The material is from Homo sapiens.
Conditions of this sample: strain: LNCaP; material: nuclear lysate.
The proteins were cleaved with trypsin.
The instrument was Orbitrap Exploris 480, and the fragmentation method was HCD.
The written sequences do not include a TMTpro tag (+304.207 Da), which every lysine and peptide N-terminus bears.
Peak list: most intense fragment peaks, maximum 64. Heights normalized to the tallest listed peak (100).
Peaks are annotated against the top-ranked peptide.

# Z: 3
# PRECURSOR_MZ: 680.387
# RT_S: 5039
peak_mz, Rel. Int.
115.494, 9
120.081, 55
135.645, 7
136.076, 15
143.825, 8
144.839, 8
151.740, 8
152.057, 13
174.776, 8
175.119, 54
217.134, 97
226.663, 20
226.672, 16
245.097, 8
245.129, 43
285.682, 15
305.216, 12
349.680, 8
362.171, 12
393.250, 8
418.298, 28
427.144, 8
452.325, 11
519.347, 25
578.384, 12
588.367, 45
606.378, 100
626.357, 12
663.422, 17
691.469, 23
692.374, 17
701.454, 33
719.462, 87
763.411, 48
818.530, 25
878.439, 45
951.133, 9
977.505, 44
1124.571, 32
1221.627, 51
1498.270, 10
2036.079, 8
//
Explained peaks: y1 175.12; y5 692.37; y6 763.41; y7 878.44; y8 977.51; y9 1124.57; y10 1221.63; b1 418.30; b2 519.35; b3 606.38; b4 719.46; b5 818.53; b3-H2O 588.37; b4-H2O 701.45; a3 578.38; a4 691.47; int(PF-CO) 217.13; int(PF) 245.13; int(FVD) 362.17; immonium F 120.08; whole tag 305.22
Candidate sequences:
- LTSLVPFVDAFQLER - 99%
Formula: C89[13C]7H152N20[15N]2O26
Calculated monoisotopic mass: 2038.1424 Da
Matched intensity: 80%
Bonds covered: 11 of 14
Order not fixed by the main ion series: F11-E14